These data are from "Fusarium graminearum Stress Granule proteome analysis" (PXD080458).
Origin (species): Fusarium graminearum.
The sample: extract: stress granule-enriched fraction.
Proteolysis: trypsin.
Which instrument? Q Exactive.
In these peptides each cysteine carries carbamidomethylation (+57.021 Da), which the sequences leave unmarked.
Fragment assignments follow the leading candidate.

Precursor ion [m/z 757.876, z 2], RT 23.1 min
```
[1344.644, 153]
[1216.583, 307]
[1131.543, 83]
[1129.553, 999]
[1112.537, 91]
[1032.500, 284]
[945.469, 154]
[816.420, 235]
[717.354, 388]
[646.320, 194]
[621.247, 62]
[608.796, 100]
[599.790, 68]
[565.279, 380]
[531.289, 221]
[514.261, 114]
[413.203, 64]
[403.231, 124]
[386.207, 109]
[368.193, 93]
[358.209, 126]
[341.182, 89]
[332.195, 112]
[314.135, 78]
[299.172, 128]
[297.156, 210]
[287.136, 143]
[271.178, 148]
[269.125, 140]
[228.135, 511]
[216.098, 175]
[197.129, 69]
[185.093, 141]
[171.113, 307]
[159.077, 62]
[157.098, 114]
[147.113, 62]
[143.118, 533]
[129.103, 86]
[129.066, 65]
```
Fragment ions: 147.113 y1 +K, 332.195 y3 +GQ, 403.231 y4 +A, 531.289 y5 +Q, 646.320 y6 +D, 717.354 y7 +A, 816.420 y8 +V, 945.469 y9 +E, 1032.500 y10 +S, 1129.553 y11 +P, 565.279 y11++, 1216.583 y12 +S, 608.796 y12++, 1344.644 y14 +GA, 171.113 b2 +AV, 228.135 b3 +G, 299.172 b4 +A, 386.207 b5 +S, 129.103 y1-H2O, 514.261 y5-NH3, 599.790 y12-H2O++, 368.193 b5-H2O, 143.118 a2, 271.178 a4, 358.209 a5, 129.066 internal GA, 157.098 internal VG, 159.077 internal AS, 185.093 internal SP, 216.098 internal GAS, 314.135 internal PSE, 413.203 internal PSEV
Best match: AVGASPSEVADQAGQK [0.99]
Modified residues: none
Chemical formula: C62H103N19O25
Share of listed intensity explained: 88%
Bond coverage: 13 of 15
Neutral mass: 1513.737 Da
Order taken from the database: A1-V2, G14-Q15